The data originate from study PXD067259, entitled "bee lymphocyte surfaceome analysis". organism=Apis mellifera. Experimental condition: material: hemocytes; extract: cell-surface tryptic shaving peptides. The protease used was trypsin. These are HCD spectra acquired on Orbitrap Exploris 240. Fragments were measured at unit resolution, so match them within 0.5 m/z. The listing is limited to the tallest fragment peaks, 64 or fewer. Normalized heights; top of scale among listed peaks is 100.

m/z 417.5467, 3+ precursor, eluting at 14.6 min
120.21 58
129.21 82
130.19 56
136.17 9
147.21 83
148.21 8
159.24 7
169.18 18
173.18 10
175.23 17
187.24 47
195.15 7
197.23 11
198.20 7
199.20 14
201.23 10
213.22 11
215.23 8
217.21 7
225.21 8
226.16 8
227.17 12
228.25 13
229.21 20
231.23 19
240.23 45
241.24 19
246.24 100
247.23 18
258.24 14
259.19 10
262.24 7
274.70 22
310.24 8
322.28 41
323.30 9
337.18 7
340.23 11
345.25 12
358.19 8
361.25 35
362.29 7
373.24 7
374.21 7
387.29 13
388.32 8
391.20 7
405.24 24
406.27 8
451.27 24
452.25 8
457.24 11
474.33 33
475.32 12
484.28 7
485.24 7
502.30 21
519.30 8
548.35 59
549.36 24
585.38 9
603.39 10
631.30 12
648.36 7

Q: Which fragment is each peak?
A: 147.21 = y1+, 246.24 = y2+, 361.25 = y3+, 474.33 = y4+, 603.39 = y5+, 258.24 = b2+, 405.24 = b3+, 519.30 = b4+, 648.36 = b5+, 129.21 = y1-H2O+, 228.25 = y2-H2O+, 229.21 = y2-NH3+, 387.29 = b3-H2O+, 502.30 = b4-NH3+, 120.21 = Imm-F, 362.29 = y3+ isotope, 406.27 = b3+ isotope, 475.32 = y4+ isotope

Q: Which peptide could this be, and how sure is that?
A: KEFNEELDVK
Confidence: very strong

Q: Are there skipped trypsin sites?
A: 1, after K1.

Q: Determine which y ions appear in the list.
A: y1, y2, y3, y4 and y5.